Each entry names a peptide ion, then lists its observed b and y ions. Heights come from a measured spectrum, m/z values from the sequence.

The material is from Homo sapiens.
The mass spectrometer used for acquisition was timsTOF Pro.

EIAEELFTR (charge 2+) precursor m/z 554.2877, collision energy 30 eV
```text
276.167: I = 27 y2
314.171: I = 12 b3
423.235: I = 45 y3
443.214: I = 20 b4
536.319: I = 56 y4
572.256: I = 7 b5
665.362: I = 100 y5
794.404: I = 73 y6
865.441: I = 100 y7
978.525: I = 11 y8
```

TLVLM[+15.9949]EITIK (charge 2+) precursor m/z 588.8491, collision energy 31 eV
```text
215.139: I = 83 b2
260.197: I = 42 y2
314.207: I = 37 b3
361.245: I = 100 y3
427.292: I = 35 b4
474.329: I = 68 y4
574.327: I = 75 b5
603.371: I = 91 y5
703.370: I = 43 b6
750.407: I = 53 y6
863.491: I = 63 y7
962.559: I = 76 y8
1075.643: I = 23 y9
```

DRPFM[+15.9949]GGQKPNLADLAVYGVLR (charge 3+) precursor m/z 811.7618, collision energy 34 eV
```text
272.135: I = 36 b2
288.203: I = 31 y2
444.293: I = 78 y4
503.290: I = 87 y9^2
607.356: I = 39 y5
700.898: I = 69 y13^2
706.425: I = 48 y6
714.856: I = 70 b13^2
772.370: I = 100 b14^2
777.335: I = 60 b7
777.462: I = 67 y7
864.430: I = 82 b16^2
890.546: I = 49 y8
905.393: I = 71 b8
1005.573: I = 45 y9
1076.610: I = 47 y10
```

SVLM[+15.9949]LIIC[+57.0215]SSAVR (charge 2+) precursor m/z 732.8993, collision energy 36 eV
```text
300.192: I = 36 b3
345.224: I = 30 y3
432.257: I = 21 y4
447.227: I = 51 b4
519.289: I = 55 y5
560.311: I = 36 b5
673.395: I = 24 b6
679.319: I = 100 y6
786.479: I = 34 b7
792.403: I = 82 y7
905.487: I = 36 y8
1018.571: I = 33 y9
1165.607: I = 16 y10
1278.691: I = 16 y11
```